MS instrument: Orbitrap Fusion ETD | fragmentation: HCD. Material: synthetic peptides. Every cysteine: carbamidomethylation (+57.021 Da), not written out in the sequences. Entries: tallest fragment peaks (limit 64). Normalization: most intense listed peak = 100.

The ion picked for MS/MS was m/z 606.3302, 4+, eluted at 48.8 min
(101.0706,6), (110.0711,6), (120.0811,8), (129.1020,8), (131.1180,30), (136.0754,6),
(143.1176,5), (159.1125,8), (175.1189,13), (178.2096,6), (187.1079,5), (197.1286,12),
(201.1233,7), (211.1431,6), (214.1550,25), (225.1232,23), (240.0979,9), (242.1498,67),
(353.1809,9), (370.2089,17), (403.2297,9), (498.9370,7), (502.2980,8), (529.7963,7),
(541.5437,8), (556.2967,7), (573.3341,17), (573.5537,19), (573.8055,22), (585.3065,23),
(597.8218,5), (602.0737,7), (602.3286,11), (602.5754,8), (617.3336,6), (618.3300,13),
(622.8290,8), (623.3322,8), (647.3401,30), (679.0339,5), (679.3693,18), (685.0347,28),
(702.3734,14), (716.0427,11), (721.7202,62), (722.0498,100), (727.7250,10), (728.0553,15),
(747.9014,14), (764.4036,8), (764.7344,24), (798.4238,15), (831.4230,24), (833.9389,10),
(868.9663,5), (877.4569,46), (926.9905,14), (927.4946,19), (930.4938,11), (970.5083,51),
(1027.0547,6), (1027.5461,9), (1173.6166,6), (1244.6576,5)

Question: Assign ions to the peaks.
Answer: 175.1189 is y1, 403.2297 is y3, 502.2980 is y4, 573.3341 is y5, 702.3734 is y6, 831.4230 is y7, 930.4938 is y8, 529.7963 is y9²⁺, 1173.6166 is y10, 1244.6576 is y11, 622.8290 is y11²⁺, 679.3693 is y12²⁺, 747.9014 is y13²⁺, 498.9370 is y13³⁺, 798.4238 is y14²⁺, 833.9389 is y15²⁺, 556.2967 is y15³⁺, 877.4569 is y16²⁺, 585.3065 is y16³⁺, 926.9905 is y17²⁺, 618.3300 is y17³⁺, 970.5083 is y18²⁺, 647.3401 is y18³⁺, 1027.0547 is y19²⁺, 685.0347 is y19³⁺, 727.7250 is y20³⁺, 242.1498 is b2, 370.2089 is b3, 225.1232 is b2-NH3, 353.1809 is b3-NH3, 214.1550 is a2, 602.0737 is parent-NH3⁴⁺, 159.1125 is SV-CO internal, 187.1079 is SV internal, 201.1233 is LS internal, 101.0706 is Q immonium, 110.0711 is H immonium, 602.3286 is parent-NH3⁴⁺+i, 602.5754 is parent-NH3⁴⁺+2i, 623.3322 is y11²⁺+i, 728.0553 is y20³⁺+i, 927.4946 is y17²⁺+i, 1027.5461 is y19²⁺+i

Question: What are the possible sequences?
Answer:
#1 LQQLSVSATHLADKVEEAVLDR (prob. 99%)